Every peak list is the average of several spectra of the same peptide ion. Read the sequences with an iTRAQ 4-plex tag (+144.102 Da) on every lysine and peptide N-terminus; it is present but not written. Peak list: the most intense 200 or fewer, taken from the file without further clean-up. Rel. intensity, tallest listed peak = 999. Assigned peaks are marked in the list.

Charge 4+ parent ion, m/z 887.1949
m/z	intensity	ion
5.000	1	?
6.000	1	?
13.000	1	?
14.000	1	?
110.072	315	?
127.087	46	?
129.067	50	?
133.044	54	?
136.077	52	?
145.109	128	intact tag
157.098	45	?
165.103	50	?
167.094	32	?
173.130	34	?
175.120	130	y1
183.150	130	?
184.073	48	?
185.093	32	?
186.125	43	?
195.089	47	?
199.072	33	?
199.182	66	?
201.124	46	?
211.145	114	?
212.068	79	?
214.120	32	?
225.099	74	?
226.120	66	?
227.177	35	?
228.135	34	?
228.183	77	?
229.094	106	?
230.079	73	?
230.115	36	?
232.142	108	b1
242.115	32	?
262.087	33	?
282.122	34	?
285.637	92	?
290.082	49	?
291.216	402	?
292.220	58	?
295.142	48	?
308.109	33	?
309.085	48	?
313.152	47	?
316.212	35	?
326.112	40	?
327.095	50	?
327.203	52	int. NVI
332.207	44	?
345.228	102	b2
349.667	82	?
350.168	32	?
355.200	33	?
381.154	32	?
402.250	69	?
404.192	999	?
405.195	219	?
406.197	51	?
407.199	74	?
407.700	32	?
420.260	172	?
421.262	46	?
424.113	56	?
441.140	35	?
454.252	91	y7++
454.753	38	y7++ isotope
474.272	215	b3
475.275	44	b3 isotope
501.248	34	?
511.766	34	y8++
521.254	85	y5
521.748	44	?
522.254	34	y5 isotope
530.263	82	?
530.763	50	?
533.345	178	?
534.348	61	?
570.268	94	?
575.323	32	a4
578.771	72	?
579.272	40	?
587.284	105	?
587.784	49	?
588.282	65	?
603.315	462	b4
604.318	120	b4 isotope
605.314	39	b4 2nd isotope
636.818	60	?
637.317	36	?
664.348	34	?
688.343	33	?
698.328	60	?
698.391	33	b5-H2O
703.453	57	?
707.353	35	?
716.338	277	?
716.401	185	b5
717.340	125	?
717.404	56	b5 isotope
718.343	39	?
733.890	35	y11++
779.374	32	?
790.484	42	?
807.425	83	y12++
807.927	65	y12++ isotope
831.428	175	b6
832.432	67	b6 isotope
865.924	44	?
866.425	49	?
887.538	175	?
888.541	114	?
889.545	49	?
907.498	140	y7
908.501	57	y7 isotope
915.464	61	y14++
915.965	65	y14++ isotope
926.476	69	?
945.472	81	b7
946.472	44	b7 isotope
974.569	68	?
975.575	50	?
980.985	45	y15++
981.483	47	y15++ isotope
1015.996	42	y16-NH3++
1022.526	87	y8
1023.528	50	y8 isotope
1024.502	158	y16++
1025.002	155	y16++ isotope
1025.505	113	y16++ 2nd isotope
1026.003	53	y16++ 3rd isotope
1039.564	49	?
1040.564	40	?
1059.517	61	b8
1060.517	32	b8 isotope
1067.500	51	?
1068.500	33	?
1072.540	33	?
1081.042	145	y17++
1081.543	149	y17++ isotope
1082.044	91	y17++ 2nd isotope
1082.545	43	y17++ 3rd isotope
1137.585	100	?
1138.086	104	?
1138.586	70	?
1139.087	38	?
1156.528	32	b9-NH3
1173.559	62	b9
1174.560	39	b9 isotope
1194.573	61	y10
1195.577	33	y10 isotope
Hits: {"SIEEIDNNNVIISMSEFKGDDNKGGTMR": 0.99}
Modified residues: only the fixed ones; Chemical formula: C140[13C]9H245N40[15N]3O52S2; Order not fixed by the main ion series: V10-I11, S15-E16, G19-D20, N22-K23, G24-M27

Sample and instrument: Origin (species): Plasmodium falciparum. Peptides were fragmented with HCD.